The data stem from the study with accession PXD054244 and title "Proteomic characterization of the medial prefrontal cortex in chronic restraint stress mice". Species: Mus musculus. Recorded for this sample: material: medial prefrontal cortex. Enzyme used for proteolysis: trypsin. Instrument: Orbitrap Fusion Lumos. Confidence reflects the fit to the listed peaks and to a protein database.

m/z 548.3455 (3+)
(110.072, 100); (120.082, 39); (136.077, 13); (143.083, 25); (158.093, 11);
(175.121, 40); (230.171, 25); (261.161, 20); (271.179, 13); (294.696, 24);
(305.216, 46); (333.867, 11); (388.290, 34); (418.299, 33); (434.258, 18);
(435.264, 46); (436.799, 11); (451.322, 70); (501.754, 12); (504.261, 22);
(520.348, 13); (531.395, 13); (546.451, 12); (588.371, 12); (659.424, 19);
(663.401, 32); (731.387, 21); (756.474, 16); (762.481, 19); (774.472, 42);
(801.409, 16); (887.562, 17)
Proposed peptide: (tmtpro)-LLQDLPAHK(tmtpro)
Est. probability: 0.99
Mods: a TMTpro tag on the N-terminus and a TMTpro tag on K9 | Share of listed intensity explained: 46% | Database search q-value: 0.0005 | Observed mass: 1642.015 Da | Order taken from the database: Q3-D4
Assigned peaks: 110.07 is immonium H, 451.32 is y1, 305.22 is tag ion, 774.47 is b4, 418.30 is b1, 294.70 is y2^2+, 659.42 is y3, 887.56 is b5, 756.47 is y4, 531.40 is b2, 588.37 is y2